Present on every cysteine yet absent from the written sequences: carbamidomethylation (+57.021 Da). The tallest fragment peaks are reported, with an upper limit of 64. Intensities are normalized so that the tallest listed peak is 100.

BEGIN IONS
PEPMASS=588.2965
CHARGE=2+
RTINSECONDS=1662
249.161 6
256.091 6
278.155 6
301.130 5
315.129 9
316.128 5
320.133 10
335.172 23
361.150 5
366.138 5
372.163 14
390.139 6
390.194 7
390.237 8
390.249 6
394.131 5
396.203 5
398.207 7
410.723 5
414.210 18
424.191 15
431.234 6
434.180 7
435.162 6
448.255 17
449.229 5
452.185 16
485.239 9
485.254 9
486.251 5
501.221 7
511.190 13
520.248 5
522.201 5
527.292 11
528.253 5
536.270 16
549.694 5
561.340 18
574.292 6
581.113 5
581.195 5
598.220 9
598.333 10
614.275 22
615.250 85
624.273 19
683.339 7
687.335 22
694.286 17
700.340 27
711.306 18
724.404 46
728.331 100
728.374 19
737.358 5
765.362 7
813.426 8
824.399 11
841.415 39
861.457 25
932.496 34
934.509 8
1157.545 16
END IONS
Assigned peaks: 335.172 [y3] | 448.255 [y4] | 561.340 [y5] | 724.404 [y6] | 861.457 [y7] | 431.234 [y7 2+] | 932.496 [y8] | 315.129 [b3] | 452.185 [b4] | 615.250 [b5] | 728.331 [b6] | 841.415 [b7] | 434.180 [b4-H2O] | 435.162 [b4-NH3] | 598.220 [b5-NH3] | 711.306 [b6-NH3] | 824.399 [b7-NH3] | 424.191 [a4] | 700.340 [a6] | 813.426 [a7] | 372.163 [internal AHY] | 390.237 [internal YLI] | 414.210 [internal HYL] | 527.292 [internal HYLI]
Best match: NEAHYLIMGK (near certain, 99%)
Modifications: none | Precursor mass error: -1.7 ppm | Backbone bonds with an ion: 6 of 9 | Precursor neutral mass: 1174.578 Da | Order not fixed by the main ion series: N1-E2, M8-K10

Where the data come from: The digestion used trypsin. Instrument of acquisition: timsTOF Pro.